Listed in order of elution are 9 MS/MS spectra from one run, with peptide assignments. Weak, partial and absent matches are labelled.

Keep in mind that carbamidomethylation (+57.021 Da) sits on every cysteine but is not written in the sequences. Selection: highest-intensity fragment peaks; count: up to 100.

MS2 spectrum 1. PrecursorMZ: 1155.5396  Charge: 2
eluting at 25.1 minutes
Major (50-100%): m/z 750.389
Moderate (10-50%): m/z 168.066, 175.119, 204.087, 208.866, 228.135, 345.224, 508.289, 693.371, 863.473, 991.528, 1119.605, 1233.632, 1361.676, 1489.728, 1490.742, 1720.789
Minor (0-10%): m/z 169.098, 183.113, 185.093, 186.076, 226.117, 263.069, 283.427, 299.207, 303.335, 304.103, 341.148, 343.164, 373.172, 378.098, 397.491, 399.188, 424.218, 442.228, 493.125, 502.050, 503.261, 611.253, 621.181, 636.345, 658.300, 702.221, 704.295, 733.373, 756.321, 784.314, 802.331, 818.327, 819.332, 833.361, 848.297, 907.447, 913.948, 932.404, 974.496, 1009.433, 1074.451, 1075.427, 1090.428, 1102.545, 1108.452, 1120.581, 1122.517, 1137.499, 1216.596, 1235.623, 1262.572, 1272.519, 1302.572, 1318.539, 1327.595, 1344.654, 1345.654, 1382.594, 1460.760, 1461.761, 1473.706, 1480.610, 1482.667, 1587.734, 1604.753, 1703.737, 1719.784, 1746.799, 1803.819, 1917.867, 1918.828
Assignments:
| m/z | ion |
|---|---|
| 175.119 | y1 |
| 228.135 | b3 |
| 263.069 | int. DM(+15.99) |
| 345.224 | y3 |
| 378.098 | int. DM(+15.99)D |
| 424.218 | b5-H2O |
| 442.228 | b5 |
| 493.125 | int. DM(+15.99)DD |
| 508.289 | y4 |
| 636.345 | y5 |
| 693.371 | y6 |
| 704.295 | b7 |
| 733.373 | y7-NH3 |
| 750.389 | y7 |
| 819.332 | b8 |
| 863.473 | y8 |
| 974.496 | y9-NH3 |
| 991.528 | y9 |
| 1075.427 | b10 |
| 1102.545 | y10-NH3 |
| 1119.605 | y10 |
| 1216.596 | y11-NH3 |
| 1233.632 | y11 |
| 1344.654 | y12-NH3 |
| 1345.654 | y12-NH3 isotope |
| 1361.676 | y12 |
| 1489.728 | y13 |
| 1490.742 | y13 isotope |
| 1587.734 | y14-NH3 |
| 1604.753 | y14 |
| 1719.784 | y15 |
| 1720.789 | y15 isotope |
| 1917.867 | y17-CH4SO |
Leading candidate: VGAVDM(+15.99)DDQQNQQIGGQYGIR with an M+2 precursor (prob. 0.98)

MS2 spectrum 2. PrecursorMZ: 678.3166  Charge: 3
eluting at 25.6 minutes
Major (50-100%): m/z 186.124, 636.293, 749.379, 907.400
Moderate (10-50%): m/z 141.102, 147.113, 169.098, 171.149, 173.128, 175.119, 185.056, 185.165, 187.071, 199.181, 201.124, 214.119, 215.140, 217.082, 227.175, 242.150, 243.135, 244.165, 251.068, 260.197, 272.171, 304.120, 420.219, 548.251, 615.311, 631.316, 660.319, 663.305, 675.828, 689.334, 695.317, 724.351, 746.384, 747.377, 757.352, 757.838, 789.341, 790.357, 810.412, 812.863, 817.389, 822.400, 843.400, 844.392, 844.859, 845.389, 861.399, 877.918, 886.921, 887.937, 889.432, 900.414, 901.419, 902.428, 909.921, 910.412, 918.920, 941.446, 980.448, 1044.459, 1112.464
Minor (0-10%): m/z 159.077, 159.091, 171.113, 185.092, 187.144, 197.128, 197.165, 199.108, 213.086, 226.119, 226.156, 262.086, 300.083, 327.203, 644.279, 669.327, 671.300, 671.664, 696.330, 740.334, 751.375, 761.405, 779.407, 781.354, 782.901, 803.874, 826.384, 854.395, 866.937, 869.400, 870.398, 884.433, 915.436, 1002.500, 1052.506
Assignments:
| m/z | ion |
|---|---|
| 175.119 | y1 |
| 186.124 | a2 |
| 214.119 | b2 |
| 327.203 | b3 |
| 548.251 | y4 |
| 660.319 | b11-H2O²⁺ |
| 695.317 | y5 |
| 789.341 | y12²⁺ |
| 843.400 | b7-NH3 |
| 844.859 | y13-NH3²⁺ |
| 877.918 | y14-CH4SO²⁺ |
| 907.400 | y7 |
| 909.921 | y14²⁺ |
| 1044.459 | y8 |
Leading candidate: NVLQYNQQHPDFPM(+15.99)ER with an M+1 precursor (prob. 0.95)

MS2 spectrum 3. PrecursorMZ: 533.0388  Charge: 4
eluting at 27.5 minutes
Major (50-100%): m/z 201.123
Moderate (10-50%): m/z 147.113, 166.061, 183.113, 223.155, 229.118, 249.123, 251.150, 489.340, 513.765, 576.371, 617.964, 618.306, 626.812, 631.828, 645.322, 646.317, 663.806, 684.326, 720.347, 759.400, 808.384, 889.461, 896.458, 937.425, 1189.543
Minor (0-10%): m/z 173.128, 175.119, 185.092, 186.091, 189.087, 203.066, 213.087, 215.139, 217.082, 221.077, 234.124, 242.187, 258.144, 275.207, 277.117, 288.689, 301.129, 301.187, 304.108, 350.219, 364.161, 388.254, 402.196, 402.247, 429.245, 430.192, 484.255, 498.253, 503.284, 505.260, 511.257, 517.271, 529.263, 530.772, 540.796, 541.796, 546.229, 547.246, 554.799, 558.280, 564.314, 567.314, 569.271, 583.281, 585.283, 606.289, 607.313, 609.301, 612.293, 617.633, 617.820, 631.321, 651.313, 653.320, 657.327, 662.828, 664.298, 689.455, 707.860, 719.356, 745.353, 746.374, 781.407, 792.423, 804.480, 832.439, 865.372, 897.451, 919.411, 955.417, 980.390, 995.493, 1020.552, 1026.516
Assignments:
| m/z | ion |
|---|---|
| 147.113 | y1 |
| 223.155 | a2 |
| 251.150 | b2 |
| 275.207 | y2 |
| 288.689 | y5²⁺ |
| 350.219 | b3 |
| 489.340 | y4 |
| 498.253 | b8²⁺ |
| 554.799 | b9²⁺ |
| 576.371 | y5 |
| 662.828 | b11²⁺ |
| 689.455 | y6 |
| 720.347 | b12²⁺ |
| 759.400 | y13-H2O²⁺ |
| 804.480 | y7 |
| 832.439 | y14²⁺ |
| 995.493 | b8 |
| 1020.552 | y9 |
Leading candidate: IHVDKECLLSEDISTLKK with an M+1 precursor (prob. 0.99)

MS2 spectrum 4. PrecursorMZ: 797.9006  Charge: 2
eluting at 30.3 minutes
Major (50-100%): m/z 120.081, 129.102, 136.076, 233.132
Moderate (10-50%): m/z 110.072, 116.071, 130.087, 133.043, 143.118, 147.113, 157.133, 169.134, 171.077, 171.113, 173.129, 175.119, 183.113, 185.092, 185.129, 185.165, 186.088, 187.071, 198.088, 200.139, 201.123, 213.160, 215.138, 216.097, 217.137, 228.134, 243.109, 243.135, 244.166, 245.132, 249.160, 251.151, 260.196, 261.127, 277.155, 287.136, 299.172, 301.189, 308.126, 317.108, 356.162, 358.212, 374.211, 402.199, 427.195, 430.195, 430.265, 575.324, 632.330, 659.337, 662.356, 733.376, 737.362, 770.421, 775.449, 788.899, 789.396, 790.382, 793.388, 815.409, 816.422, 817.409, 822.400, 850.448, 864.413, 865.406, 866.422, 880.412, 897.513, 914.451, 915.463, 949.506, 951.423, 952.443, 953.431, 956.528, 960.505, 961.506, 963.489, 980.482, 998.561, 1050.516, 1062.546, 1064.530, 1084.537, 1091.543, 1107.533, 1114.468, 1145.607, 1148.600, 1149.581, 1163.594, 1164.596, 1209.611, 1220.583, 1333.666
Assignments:
| m/z | ion |
|---|---|
| 129.102 | y1-H2O |
| 130.087 | y1-NH3 |
| 147.113 | y1 |
| 233.132 | a2 |
| 260.196 | y2 |
| 261.127 | b2 |
| 374.211 | b3 |
| 632.330 | y6 |
| 733.376 | y7 |
| 864.413 | y8 |
| 963.489 | y9 |
| 1091.543 | y11 |
| 1220.583 | y12 |
| 1333.666 | y13 |
Leading candidate: M(+15.99)IIEGAVMTGDEAIK with an M+1 precursor (prob. 0.99)

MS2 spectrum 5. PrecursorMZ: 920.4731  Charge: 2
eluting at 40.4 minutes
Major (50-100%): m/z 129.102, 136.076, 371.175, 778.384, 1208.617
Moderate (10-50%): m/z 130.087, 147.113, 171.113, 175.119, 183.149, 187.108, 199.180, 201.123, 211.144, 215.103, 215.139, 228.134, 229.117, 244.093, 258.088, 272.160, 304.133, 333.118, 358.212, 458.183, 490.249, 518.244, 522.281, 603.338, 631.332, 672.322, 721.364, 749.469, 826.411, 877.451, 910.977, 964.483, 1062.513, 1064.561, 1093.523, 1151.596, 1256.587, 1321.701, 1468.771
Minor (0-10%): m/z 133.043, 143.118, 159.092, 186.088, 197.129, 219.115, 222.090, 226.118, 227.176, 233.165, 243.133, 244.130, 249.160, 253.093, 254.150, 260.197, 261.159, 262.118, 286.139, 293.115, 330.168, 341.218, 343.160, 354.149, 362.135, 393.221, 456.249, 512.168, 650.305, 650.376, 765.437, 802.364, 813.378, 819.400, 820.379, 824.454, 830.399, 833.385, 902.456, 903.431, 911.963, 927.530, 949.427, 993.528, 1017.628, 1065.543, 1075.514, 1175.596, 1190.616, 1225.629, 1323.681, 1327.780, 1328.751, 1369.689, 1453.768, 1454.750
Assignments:
| m/z | ion |
|---|---|
| 129.102 | y1-H2O |
| 130.087 | y1-NH3 |
| 133.043 | a1 |
| 147.113 | y1 |
| 258.088 | b2 |
| 260.197 | y2 |
| 358.212 | int. PIF |
| 371.175 | b3 |
| 490.249 | a4 |
| 518.244 | b4 |
| 631.332 | b5 |
| 993.528 | y8 |
| 1064.561 | y9 |
| 1151.596 | y10 |
| 1190.616 | y11-H2O |
| 1208.617 | y11 |
| 1321.701 | y12 |
| 1468.771 | y13 |
Leading candidate: CPIFIGSAEDVKDFLK with an M+1 precursor (prob. 0.99)

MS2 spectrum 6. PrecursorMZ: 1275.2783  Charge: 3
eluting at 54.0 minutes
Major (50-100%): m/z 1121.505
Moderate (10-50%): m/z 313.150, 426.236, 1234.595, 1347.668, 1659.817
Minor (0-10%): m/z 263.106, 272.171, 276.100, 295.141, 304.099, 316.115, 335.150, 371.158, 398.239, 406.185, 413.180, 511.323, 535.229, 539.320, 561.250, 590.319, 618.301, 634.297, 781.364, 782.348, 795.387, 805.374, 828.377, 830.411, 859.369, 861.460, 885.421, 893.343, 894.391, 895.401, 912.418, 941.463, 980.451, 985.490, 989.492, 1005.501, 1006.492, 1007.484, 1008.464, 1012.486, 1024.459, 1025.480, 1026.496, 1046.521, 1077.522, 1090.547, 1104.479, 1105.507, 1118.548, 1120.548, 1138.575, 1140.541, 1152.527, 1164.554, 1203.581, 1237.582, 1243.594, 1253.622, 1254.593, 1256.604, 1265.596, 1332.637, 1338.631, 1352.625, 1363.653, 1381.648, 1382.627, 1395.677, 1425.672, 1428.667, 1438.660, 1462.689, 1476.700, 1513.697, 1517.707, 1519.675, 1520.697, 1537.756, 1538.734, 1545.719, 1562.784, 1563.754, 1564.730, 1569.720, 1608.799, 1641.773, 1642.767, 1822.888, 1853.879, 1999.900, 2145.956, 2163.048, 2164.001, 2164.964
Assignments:
| m/z | ion |
|---|---|
| 295.141 | int. PSQ-H2O |
| 313.150 | int. PSQ |
| 316.115 | int. ADE |
| 335.150 | y2 |
| 406.185 | y3 |
| 426.236 | int. PSQL |
| 535.229 | y4 |
| 539.320 | int. PSQLL |
| 561.250 | y9²⁺ |
| 634.297 | y5 |
| 781.364 | y6 |
| 830.411 | y14²⁺ |
| 894.391 | b9-H2O |
| 895.401 | y7 |
| 912.418 | b9 |
| 985.490 | y16²⁺ |
| 1007.484 | b10-H2O |
| 1024.459 | y8 |
| 1025.480 | b10 |
| 1104.479 | y9-NH3 |
| 1120.548 | b11-H2O |
| 1121.505 | y9 |
| 1138.575 | b11 |
| 1234.595 | y10 |
| 1253.622 | b12 |
| 1347.668 | y11 |
| 1363.653 | b13-H2O |
| 1381.648 | b13 |
| 1438.660 | b14 |
| 1520.697 | b15-NH3 |
| 1537.756 | b15 |
| 1545.719 | y13-NH3 |
| 1562.784 | y13 |
| 1608.799 | b16 |
| 1641.773 | y14-H2O |
| 1642.767 | y14-NH3 |
| 1659.817 | y14 |
| 1822.888 | y15 |
| 1999.900 | b19 |
| 2145.956 | b20-NH3 |
Leading candidate: GYDGPPPDILIDQGVADEFYPSQLLPENFVEACR with an M+2 precursor (prob. 0.99)

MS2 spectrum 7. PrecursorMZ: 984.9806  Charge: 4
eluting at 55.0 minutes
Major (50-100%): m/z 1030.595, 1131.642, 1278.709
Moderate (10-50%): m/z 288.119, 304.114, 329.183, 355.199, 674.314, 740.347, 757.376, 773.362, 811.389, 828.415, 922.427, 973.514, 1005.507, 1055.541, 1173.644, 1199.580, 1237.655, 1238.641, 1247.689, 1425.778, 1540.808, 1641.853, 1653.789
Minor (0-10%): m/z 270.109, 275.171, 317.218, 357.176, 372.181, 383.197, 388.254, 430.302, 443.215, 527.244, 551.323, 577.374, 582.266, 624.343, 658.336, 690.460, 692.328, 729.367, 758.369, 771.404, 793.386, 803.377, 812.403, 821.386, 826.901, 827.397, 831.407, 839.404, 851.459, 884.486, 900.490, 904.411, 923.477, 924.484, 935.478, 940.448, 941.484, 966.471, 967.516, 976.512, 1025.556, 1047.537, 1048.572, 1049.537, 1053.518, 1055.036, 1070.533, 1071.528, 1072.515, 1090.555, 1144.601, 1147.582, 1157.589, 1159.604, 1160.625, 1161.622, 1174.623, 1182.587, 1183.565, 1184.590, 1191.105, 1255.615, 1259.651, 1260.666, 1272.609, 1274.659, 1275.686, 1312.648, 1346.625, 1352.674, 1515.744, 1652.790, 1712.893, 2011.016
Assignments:
| m/z | ion |
|---|---|
| 270.109 | b3-H2O |
| 275.171 | y3 |
| 288.119 | b3 |
| 383.197 | b4-H2O |
| 388.254 | y4 |
| 551.323 | y5 |
| 740.347 | b7-NH3 |
| 757.376 | b7 |
| 811.389 | b8-NH3 |
| 828.415 | b8 |
| 923.477 | b9-H2O |
| 941.484 | b9 |
| 1053.518 | b10-NH3 |
| 1070.533 | b10 |
| 1071.528 | b10 isotope |
| 1090.555 | y19²⁺ |
| 1147.582 | y20²⁺ |
| 1182.587 | y21-NH3²⁺ |
| 1191.105 | y21²⁺ |
| 1199.580 | b11 |
| 1255.615 | y22²⁺ |
| 1312.648 | b12 |
Leading candidate: ADTLENLALEEIDQ(+0.98)SNSVPFIHYDPDTLMIYLAGK (prob. 0.45) or ADTLENLALEEIDQSNSVPFIHYDPDTLMIYLAGK with an M+1 precursor (prob. 0.35) or ADTLENLALEEIDQSN(+0.98)SVPFIHYDPDTLMIYLAGK (prob. 0.10)

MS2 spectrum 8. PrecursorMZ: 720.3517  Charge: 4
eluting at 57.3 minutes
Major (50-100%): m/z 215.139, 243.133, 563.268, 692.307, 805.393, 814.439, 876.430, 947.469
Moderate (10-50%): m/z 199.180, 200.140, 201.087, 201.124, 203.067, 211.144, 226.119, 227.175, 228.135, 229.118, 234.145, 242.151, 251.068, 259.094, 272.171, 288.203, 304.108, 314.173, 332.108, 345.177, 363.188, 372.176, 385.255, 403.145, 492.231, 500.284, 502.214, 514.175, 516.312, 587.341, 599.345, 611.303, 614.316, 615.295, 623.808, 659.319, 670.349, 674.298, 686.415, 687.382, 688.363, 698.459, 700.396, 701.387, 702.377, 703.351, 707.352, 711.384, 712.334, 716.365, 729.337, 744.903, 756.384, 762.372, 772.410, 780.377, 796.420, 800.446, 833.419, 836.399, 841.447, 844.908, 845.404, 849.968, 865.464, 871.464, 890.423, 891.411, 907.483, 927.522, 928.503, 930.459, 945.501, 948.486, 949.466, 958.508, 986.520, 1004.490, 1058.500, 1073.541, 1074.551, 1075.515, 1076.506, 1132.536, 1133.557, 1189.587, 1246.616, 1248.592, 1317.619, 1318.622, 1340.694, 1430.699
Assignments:
| m/z | ion |
|---|---|
| 201.087 | int. EA |
| 215.139 | a2 |
| 234.145 | y2 |
| 242.151 | int. LQ |
| 243.133 | b2 |
| 259.094 | int. EE |
| 314.173 | int. ALE |
| 345.177 | y3-H2O |
| 363.188 | y3 |
| 372.176 | int. LEE |
| 492.231 | y4 |
| 502.214 | int. EKDE |
| 563.268 | y5 |
| 615.295 | b10-NH3²⁺ |
| 623.808 | b10²⁺ |
| 659.319 | b11²⁺ |
| 674.298 | y6-H2O |
| 692.307 | y6 |
| 707.352 | b12-NH3²⁺ |
| 762.372 | b6 |
| 780.377 | b13²⁺ |
| 805.393 | y7 |
| 836.399 | b14-NH3²⁺ |
| 844.908 | b14²⁺ |
| 845.404 | b14²⁺ isotope |
| 876.430 | y8 |
| 891.411 | b7 |
| 930.459 | y9-NH3 |
| 947.469 | y9 |
| 1004.490 | b8 |
| 1058.500 | y19²⁺ |
| 1076.506 | y10 |
| 1132.536 | b9 |
| 1189.587 | y11 |
| 1246.616 | b10 |
| 1317.619 | b11 |
| 1318.622 | y12 |
| 1430.699 | b12 |
Leading candidate: LEFEKDELQNALEEIEAALEAEESK with an M+1 precursor (prob. 0.99)

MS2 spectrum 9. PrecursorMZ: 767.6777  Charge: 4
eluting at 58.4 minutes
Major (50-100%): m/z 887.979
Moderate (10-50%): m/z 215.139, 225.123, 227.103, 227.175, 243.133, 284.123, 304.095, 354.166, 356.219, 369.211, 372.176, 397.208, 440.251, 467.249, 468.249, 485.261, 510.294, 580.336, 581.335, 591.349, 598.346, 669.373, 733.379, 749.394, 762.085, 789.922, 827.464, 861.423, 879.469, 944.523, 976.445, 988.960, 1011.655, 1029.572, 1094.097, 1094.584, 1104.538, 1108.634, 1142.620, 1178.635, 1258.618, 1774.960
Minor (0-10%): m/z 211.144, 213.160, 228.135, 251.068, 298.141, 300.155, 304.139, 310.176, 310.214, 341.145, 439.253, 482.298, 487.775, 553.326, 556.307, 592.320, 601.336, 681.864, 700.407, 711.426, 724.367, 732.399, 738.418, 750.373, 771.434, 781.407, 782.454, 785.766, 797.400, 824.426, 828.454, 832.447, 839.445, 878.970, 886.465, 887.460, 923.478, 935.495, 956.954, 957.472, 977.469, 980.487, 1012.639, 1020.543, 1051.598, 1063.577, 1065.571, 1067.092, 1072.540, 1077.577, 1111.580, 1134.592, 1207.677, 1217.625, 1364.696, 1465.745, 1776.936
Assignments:
| m/z | ion |
|---|---|
| 211.144 | int. IP |
| 213.160 | int. VL |
| 215.139 | a2 |
| 225.123 | b2-H2O |
| 227.103 | int. PE |
| 227.175 | int. LL |
| 243.133 | b2 |
| 284.123 | int. PEG |
| 298.141 | int. APE |
| 300.155 | int. EGI |
| 310.176 | y2 |
| 310.214 | int. IPV |
| 354.166 | b3-H2O |
| 356.219 | int. LEL |
| 372.176 | b3 |
| 397.208 | int. PEGI |
| 467.249 | b4-H2O |
| 485.261 | b4 |
| 510.294 | int. PEGII |
| 580.336 | b5-H2O |
| 581.335 | b5-H2O isotope |
| 592.320 | y15³⁺ |
| 598.346 | b5 |
| 711.426 | b6 |
| 724.367 | y6 |
| 733.379 | y12²⁺ |
| 762.085 | y20³⁺ |
| 781.407 | y13-NH3²⁺ |
| 782.454 | b7 |
| 785.766 | y21³⁺ |
| 789.922 | y13²⁺ |
| 839.445 | y14²⁺ |
| 861.423 | y7 |
| 878.970 | y15-H2O²⁺ |
| 879.469 | y15-NH3²⁺ |
| 887.979 | y15²⁺ |
| 944.523 | y16²⁺ |
| 976.445 | y8 |
| 1029.572 | y18²⁺ |
| 1065.571 | b10 |
| 1094.097 | y19²⁺ |
| 1104.538 | y9 |
| 1142.620 | y20²⁺ |
| 1217.625 | y10 |
| 1364.696 | y11 |
| 1465.745 | y12 |
| 1774.960 | y15 |
Leading candidate: ELELLIAPEGIIPVLTFLKDHTNAQYK with an M+2 precursor (prob. 0.99)

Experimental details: The sample was obtained from Pocillopora acuta. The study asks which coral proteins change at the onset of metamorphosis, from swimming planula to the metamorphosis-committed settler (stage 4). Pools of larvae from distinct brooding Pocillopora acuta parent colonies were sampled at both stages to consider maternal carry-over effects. Sample conditions: material: whole larvae (pool of 10); time: stage 4 settler. Digested with trypsin. The fragmentation method was HCD, and the measurements were made on Q Exactive HF.